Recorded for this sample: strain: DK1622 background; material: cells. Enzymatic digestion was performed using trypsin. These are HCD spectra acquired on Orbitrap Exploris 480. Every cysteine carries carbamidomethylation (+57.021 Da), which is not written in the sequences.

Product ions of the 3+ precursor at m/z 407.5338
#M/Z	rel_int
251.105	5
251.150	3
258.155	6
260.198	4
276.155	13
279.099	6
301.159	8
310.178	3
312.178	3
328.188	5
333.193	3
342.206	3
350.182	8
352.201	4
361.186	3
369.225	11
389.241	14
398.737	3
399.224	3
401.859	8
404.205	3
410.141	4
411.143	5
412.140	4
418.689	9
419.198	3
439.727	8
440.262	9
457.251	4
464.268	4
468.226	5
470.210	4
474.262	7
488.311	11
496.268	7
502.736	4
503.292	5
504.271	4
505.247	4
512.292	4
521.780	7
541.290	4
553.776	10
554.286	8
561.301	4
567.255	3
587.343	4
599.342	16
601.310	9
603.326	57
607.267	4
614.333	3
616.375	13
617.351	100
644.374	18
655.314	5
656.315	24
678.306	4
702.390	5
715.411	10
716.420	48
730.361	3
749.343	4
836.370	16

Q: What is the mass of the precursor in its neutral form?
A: 1219.580 Da; that is (m/z − 1.00728) times 3.

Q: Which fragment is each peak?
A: y2 +LK (260.198), y4 +ED (504.271), y6 +LV (716.420), y9++ +M[Oxidation]QD (553.776), precursor-NH3+++ (401.859), internal LVE (342.206)

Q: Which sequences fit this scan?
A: NM[Oxidation]QDLVEDLK, high
Likely co-fragmented peptide: VVEVLEK [z=2] - y2 (276.155), b3 (328.188), y3 (389.241), y4 (488.311), y5 (617.351)